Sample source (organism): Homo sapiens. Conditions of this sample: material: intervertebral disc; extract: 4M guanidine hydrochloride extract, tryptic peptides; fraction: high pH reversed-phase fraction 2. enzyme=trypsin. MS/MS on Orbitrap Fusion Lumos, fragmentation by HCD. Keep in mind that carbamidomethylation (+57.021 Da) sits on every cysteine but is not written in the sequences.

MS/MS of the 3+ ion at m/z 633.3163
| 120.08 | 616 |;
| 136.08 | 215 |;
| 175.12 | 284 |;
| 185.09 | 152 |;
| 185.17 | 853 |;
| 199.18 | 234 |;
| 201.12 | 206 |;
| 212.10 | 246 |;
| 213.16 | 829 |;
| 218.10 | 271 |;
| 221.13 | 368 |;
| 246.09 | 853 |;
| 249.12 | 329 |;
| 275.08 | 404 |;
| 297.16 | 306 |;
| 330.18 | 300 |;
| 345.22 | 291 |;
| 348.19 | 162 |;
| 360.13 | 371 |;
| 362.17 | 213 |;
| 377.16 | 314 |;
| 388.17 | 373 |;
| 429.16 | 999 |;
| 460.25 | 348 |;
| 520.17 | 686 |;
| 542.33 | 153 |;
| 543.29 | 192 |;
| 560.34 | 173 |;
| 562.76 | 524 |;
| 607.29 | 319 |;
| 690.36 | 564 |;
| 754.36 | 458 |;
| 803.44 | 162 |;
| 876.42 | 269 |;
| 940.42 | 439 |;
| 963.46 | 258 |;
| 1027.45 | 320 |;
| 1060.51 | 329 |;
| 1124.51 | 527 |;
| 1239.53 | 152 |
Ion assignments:
175.12  y1+
345.22  y3+
460.25  y4+
607.29  y5+
754.36  y6+
940.42  y8+
1027.45  y9+
1124.51  y10+
562.76  y10++
1239.53  y11+
213.16  b2+
560.34  b5+
543.29  y5-CH4SO+
690.36  y6-CH4SO+
876.42  y8-CH4SO+
963.46  y9-CH4SO+
1060.51  y10-CH4SO+
542.33  b5-H2O+
185.17  a2+
185.09  int PS
201.12  int VT
221.13  int TF-CO
249.12  int TF
330.18  int VTF-H2O
348.19  int VTF
362.17  int FVD
120.08  immonium F
Putative IDs:
#1 LVVTFVDPSGEFM[Oxidation]DAVR - 99%
Modifications: oxidation on M13; Theoretical neutral mass: 1896.9292 Da; Precursor mass error: -1.1 ppm; Share of listed intensity explained: 64%; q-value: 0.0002; Protein's organism: Homo sapiens